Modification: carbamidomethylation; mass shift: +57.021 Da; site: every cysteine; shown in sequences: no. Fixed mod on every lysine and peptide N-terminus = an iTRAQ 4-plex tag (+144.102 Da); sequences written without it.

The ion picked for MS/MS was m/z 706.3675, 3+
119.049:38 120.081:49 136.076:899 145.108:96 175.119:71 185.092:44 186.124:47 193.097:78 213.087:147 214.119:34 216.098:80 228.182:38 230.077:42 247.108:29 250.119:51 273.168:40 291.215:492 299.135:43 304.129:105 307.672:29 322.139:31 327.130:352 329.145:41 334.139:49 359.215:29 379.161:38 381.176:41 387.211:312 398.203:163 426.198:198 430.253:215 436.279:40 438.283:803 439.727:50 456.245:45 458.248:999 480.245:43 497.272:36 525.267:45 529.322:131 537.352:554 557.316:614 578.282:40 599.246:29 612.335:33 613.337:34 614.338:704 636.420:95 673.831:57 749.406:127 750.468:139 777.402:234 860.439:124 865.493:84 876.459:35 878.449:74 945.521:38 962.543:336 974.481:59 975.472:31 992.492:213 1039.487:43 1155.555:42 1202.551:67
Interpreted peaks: y1 (291.215), y2 (438.283), y3 (537.352), y4 (636.420), y5 (750.468), y6 (865.493), y7 (962.543), b2 (273.168), b3 (387.211), b4 (458.248), b5 (557.316), b6 (614.338), b7 (777.402), b8 (878.449), b9 (992.492), b10 (1155.555), y7-NH3 (945.521), b8-H2O (860.439), b9-H2O (974.481), b9-NH3 (975.472), a3 (359.215), a4 (430.253), a5 (529.322), a7 (749.406), internal PD-CO (185.092), internal NV-CO (186.124), internal PD (213.087), internal NV (214.119), internal TN (216.098), internal DN (230.077), internal GYT-H2O (304.129), internal GYT (322.139), internal PDN (327.130), internal DNV (329.145), internal YTN (379.161), internal PDNV (426.198), internal PDNVV (525.267), immonium F (120.081), immonium Y (136.076), whole tag (145.108)
Candidate sequences:
- GANAVGYTNYPDNVVFK, probability 0.99
Calculated mass: 2116.0833 Da
Explained intensity: 88%
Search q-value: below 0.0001
Order taken from the database: G1-A2

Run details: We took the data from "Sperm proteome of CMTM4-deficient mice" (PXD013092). Sample: Mus musculus. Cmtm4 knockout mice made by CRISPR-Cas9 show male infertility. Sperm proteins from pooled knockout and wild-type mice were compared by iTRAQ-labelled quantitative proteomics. Recorded for this sample: material: sperm; itraq mix: Cmtm4 knockout and wild type. Peptides were produced with trypsin as the protease. The instrument was Q Exactive.